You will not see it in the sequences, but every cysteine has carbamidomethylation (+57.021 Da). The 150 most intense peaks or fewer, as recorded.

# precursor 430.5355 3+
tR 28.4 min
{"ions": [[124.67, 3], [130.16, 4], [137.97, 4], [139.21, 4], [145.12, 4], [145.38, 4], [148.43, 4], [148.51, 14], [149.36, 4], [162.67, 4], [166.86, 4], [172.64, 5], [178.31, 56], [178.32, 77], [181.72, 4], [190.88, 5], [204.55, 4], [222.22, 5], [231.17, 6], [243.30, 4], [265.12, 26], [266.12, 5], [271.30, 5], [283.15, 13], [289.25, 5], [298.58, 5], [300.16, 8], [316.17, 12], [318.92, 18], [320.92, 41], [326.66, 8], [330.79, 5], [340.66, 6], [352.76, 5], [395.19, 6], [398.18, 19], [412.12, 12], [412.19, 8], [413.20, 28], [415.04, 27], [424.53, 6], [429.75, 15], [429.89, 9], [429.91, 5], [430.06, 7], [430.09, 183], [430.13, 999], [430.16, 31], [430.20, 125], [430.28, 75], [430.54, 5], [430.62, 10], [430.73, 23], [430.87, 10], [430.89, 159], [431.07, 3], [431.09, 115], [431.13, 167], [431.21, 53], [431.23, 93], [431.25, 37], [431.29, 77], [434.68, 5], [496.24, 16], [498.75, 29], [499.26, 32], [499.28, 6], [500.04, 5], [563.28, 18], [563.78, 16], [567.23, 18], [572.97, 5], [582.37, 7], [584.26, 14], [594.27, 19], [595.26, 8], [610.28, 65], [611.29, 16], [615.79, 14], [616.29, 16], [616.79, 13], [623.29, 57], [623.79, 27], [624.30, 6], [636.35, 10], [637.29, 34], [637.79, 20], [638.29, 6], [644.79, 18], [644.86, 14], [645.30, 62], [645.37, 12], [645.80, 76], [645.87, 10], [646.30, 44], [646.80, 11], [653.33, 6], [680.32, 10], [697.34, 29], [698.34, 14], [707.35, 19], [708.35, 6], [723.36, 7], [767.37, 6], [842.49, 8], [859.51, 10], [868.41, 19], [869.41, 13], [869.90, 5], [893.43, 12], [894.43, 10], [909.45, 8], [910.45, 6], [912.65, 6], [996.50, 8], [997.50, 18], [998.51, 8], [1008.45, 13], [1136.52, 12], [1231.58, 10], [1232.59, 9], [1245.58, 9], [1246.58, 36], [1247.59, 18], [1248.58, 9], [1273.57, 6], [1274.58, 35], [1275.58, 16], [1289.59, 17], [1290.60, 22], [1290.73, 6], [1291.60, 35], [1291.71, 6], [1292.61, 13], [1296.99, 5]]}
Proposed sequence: HQDWLNGKEY
ID confidence: secure
PTMs: none
Formula: C58H80N16O18
Precursor mass error: +0.8 ppm
Intensity explained: 20%
Cleavages seen: 9 of 9
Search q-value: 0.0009
Precursor neutral mass: 1288.585 Da
Residues the ladder does not order: none
Assigned peaks: c2 at 283.15; b5²⁺ at 340.66; c3 at 398.18; parent-H2O³⁺ at 424.53; parent³⁺ at 430.54; y4 at 496.24; c8²⁺ at 498.75; c8²⁺ 13C at 499.26; c9²⁺ at 563.28; c9²⁺ 13C at 563.78; b4 at 567.23; c4 at 584.26; z5 at 594.27; z5 13C at 595.26; y5 at 610.28; y5 13C at 611.29; parent²⁺ at 645.30; parent²⁺ 13C at 645.80; parent²⁺ 13C2 at 646.30; parent²⁺ 13C3 at 646.80; b5 at 680.32; c5 at 697.34; c5 13C at 698.34; z6 at 707.35; z6+H at 708.35; y6 at 723.36; c7 at 868.41; c7 13C at 869.41; z7 at 893.43; z7+H at 894.43; y7 at 909.45; y7 13C at 910.45; c8 at 996.50; z8 at 1008.45; z9 at 1136.52; parent at 1289.59; parent 13C at 1290.60; parent 13C2 at 1291.60; parent 13C3 at 1292.61

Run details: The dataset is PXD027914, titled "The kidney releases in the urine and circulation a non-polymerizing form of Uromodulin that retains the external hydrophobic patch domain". The biological source of the sample is Homo sapiens. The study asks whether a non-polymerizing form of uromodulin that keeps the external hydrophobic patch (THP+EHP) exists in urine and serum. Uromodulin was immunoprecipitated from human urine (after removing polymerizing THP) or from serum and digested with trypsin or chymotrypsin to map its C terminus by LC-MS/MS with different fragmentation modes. The protease used was chymotrypsin. Fragmented by EThcD.